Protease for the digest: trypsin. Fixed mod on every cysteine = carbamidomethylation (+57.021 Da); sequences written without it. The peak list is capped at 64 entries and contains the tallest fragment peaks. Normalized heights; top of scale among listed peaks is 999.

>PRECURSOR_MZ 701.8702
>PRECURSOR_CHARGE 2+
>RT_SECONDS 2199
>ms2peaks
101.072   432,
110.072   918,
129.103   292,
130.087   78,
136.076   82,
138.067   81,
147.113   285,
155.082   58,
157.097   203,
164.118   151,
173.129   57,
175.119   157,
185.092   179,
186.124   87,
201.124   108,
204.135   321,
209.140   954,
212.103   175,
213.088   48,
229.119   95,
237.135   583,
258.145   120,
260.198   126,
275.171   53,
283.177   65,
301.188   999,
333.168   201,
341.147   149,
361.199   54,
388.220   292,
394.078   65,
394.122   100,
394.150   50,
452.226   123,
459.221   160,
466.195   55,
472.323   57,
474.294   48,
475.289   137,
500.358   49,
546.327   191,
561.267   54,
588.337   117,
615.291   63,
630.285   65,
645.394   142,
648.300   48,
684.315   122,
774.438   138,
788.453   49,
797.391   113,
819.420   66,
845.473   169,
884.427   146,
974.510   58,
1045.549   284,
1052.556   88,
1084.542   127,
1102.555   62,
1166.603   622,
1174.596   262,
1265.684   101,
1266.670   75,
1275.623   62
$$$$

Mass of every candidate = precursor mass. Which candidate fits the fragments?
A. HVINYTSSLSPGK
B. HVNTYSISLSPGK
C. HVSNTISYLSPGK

The answer is B. Compare the matched b and y ions: 9 for A, 13 for B and 8 for C.

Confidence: 99%
Interpreted peaks: 110.072 = immonium H; 129.103 = y1-H2O; 130.087 = y1-NH3; 136.076 = immonium Y; 147.113 = y1; 155.082 = int(PG); 157.097 = int(SP-CO); 173.129 = int(SI-CO); 185.092 = int(SP); 186.124 = y2-H2O; 201.124 = int(SI); 204.135 = y2; 209.140 = a2; 237.135 = b2; 283.177 = y3-H2O; 301.188 = y3; 333.168 = b3-H2O; 388.220 = y4; 452.226 = b4; 466.195 = int(NTYS); 588.337 = y6; 615.291 = b5; 684.315 = b6-H2O; 788.453 = y8; 797.391 = b7-H2O; 884.427 = b8-H2O; 1052.556 = y10; 1084.542 = b10-H2O; 1102.555 = b10; 1166.603 = y11; 1265.684 = y12